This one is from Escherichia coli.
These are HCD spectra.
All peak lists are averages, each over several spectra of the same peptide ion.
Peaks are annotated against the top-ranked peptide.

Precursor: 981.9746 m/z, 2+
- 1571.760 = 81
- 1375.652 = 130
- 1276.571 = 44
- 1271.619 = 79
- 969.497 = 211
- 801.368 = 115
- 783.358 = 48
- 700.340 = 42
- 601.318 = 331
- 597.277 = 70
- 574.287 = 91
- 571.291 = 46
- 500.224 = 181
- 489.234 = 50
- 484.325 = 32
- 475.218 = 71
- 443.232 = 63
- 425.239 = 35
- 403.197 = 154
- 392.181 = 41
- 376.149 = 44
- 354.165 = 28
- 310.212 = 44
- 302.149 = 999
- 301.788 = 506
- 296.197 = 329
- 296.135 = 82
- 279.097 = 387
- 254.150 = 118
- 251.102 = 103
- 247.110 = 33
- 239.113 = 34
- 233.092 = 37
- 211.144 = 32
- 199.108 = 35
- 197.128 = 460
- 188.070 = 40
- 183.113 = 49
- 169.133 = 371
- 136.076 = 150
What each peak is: 302.149 y2 +PW, 403.197 y3 +T, 597.277 y5 +GH, 801.368 y7 +GF, 1276.571 y11, 1375.652 y12 +V, 1571.760 y14 +PV, 279.097 b2 +YD, 392.181 b3 +I, 489.234 b4 +P, 783.358 y7-H2O, 251.102 a2, 169.133 int(PV-CO), 197.128 int(PV), 199.108 int(TP), 211.144 int(IP), 239.113 int(HT), 247.110 int(VM[+15.9949]), 296.135 int(GHT), 296.197 int(PVV), 310.212 int(IPV), 425.239 int(DIPV), 443.232 int(PVVM[+15.9949]), 571.291 int(PVVM[+15.9949]Q), 136.076 imm Y
Best candidate: YDIPVVM[+15.9949]QTVGFGHTPW
Estimated probability: 99%
Other possibilities: none
PTMs: oxidation on M7
Molecular formula: C92H131N21O25S
Calculated mass: 1961.9346 Da
Stretches of unproven order: Y1-D2, M7-V10, G11-F12, G13-H14, P16-W17